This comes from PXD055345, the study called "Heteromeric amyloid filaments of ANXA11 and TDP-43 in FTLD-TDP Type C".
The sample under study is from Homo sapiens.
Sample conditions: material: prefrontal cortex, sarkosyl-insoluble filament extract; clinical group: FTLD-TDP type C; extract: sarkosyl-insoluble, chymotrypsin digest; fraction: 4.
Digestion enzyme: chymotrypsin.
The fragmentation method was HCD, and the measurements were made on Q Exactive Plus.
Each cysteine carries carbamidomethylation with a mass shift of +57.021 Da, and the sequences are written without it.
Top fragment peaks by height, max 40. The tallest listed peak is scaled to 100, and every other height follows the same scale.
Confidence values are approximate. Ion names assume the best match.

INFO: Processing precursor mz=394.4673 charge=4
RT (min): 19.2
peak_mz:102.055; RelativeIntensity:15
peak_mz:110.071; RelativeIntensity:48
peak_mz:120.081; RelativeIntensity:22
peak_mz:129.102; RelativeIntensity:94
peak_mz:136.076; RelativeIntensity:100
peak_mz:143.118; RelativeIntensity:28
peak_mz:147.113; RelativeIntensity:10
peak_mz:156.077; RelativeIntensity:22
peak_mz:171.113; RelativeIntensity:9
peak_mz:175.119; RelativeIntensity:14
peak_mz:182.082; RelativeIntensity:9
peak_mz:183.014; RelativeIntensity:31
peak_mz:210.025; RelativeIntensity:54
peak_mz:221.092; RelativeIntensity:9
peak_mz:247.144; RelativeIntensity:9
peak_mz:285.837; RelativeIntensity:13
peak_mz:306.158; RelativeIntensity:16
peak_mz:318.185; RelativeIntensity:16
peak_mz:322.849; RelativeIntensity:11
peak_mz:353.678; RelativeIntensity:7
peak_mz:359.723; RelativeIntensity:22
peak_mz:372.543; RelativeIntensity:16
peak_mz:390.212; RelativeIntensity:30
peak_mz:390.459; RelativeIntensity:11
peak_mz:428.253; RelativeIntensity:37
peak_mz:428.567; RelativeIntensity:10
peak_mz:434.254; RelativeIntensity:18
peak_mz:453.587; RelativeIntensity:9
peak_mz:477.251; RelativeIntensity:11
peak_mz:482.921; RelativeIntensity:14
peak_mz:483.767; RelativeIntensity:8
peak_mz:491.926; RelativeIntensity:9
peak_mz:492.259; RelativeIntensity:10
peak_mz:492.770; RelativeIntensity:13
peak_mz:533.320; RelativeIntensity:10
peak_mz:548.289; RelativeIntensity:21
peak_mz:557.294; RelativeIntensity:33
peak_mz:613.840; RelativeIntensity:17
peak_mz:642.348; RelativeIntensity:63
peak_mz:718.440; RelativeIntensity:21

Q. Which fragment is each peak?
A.
mz,ion
175.119,y1
306.158,y2
434.254,y3
533.320,y4
718.440,y6
359.723,y6++
428.253,y7++
285.837,y7+++
492.770,y8++
557.294,y9++
613.840,y10++
642.348,y11++
428.567,y11+++
482.921,y12+++
483.767,y8-H2O++
548.289,y9-H2O++
390.212,parent-NH3++++
143.118,internal GI-CO
171.113,internal GI
221.092,internal YG
102.055,Imm-E
110.071,Imm-H
136.076,Imm-Y
390.459,parent-NH3++++ 13C

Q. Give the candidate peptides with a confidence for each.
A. KYGIEEHGKVKMR (0.99)

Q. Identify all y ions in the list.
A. y1, y2, y3, y4, y6, y7, y8, y9, y10, y11 and y12.